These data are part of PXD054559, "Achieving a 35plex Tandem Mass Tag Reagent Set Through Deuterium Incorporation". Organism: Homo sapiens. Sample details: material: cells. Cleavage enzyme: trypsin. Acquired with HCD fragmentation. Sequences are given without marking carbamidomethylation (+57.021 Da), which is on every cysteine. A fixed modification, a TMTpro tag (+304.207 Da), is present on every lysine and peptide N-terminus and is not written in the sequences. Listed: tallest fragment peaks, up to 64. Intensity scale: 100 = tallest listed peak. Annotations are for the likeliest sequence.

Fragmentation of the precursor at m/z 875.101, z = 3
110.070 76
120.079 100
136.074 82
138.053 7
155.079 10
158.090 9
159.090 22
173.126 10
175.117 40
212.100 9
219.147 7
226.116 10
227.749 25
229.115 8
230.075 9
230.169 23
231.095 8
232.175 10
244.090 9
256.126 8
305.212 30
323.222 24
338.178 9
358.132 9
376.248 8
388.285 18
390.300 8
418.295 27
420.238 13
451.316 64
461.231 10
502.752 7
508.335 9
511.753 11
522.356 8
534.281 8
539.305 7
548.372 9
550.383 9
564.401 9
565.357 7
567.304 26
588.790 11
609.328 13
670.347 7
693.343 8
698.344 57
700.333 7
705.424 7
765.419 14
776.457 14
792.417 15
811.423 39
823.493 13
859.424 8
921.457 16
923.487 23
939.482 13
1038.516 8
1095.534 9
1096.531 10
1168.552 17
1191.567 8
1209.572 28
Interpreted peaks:
175.117,y1 +R
338.178,y2 +Y
609.328,y5 +ASI
765.419,y7 +GV
923.487,y9 +GT
1038.516,y10 +D
1095.534,y11 +G
1209.572,y12 +N
420.238,b1 +D
567.304,b2 +F
698.344,b3 +M
811.423,b4 +I
939.482,b5 +Q
1168.552,b8 +GGD
158.090,y1-NH3
1191.567,y12-H2O
539.305,a2
670.347,a3
230.075,int GGD
358.132,int QGGD
120.079,Imm-F
136.074,Imm-Y
305.212,intact tag
1096.531,y11 iso1
Hits:
1) DFMIQGGDFVNGDGTGVASIYR	high, 99%
Modifications: only the fixed ones | Chemical formula: C109[13C]7H176N28[15N]2O37S | Matched intensity: 50% | Cleavages seen: 14 of 21 | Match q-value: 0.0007 | Organism: Homo sapiens | Measured neutral mass: 2622.281 Da